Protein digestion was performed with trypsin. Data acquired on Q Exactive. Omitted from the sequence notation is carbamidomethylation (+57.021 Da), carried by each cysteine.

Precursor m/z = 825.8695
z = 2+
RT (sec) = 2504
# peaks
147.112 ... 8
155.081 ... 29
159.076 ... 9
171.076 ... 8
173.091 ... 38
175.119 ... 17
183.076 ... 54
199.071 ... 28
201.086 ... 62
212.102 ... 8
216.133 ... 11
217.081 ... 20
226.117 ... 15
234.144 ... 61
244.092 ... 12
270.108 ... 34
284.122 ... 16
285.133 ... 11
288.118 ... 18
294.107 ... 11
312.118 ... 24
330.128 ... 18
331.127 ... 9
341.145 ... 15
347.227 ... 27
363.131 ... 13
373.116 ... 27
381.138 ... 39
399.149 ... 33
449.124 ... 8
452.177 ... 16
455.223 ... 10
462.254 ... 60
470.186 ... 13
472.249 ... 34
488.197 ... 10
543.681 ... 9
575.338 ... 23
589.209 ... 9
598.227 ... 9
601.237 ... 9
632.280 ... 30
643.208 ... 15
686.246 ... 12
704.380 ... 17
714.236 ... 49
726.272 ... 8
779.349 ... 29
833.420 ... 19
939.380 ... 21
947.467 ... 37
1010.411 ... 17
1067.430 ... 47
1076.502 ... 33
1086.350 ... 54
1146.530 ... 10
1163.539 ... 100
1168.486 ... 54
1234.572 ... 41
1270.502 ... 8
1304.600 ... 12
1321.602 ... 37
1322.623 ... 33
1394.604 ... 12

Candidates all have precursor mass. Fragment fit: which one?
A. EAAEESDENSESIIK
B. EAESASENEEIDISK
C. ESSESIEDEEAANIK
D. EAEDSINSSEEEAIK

EAESASENEEIDISK (B). Matched ions (b and y): 2 for A, 15 for B, 2 for C and 4 for D.

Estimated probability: 0.99
Fragment ions: 147.11 [y1], 159.08 [int(SA)], 173.09 [a2], 183.08 [b2-H2O], 199.07 [int(ES-H2O)], 201.09 [b2], 216.13 [y2-H2O], 217.08 [int(ES)], 234.14 [y2], 244.09 [int(EN)], 270.11 [int(AES-H2O)], 288.12 [int(AES)], 312.12 [b3-H2O], 330.13 [b3], 347.23 [y3], 399.15 [b4-H2O], 462.25 [y4], 470.19 [b5-H2O], 488.20 [b5], 575.34 [y5], 704.38 [y6], 833.42 [y7], 947.47 [y8], 1076.50 [y9], 1163.54 [y10], 1234.57 [y11], 1321.60 [y12]